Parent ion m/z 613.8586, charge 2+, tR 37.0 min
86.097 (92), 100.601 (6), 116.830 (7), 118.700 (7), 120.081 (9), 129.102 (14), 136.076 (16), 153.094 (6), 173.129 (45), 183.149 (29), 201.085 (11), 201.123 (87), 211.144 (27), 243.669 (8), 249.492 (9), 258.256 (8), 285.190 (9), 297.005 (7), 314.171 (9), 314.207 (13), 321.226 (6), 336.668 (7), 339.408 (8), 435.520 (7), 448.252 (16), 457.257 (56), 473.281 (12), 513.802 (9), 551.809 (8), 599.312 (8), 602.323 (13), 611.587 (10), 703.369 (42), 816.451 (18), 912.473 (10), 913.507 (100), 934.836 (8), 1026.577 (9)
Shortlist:
#1 SLLPLTEANLR (prob. 99%)
Chemical formula: C54H95N15O17
Cleavages seen: 6 of 10
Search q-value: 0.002
Protein match: Shiftless antiviral inhibitor of ribosomal frameshifting protein (SHFL, Q9NUL5)
Location: 83-93
Species: Homo sapiens
Observed mass: 1225.703 Da
Fragment ions:
- y(4)+, 473.281
- y(5)+, 602.323
- y(6)+, 703.369
- y(7)+, 816.451
- y(8)+, 913.507
- y(8)++, 457.257
- y(9)+, 1026.577
- y(9)++, 513.802
- b(2)+, 201.123
- b(3)+, 314.207
- y(8)-H2O++, 448.252
- a(2)+, 173.129
- internal LP-CO, 183.149
- internal EA, 201.085
- internal LP, 211.144
- L/I immonium, 86.097

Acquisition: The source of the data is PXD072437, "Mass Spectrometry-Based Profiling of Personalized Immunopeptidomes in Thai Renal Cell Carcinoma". The sample under study is from Homo sapiens. Sample details: material: kidney tumour tissue; clinical group: renal cell carcinoma; extract: HLA class I immunopeptides (W6/32 immunoprecipitation); fraction: 6. Was there a digestion step? No, the peptides were measured without protease treatment. The mass spectrometer used for acquisition was Q Exactive HF.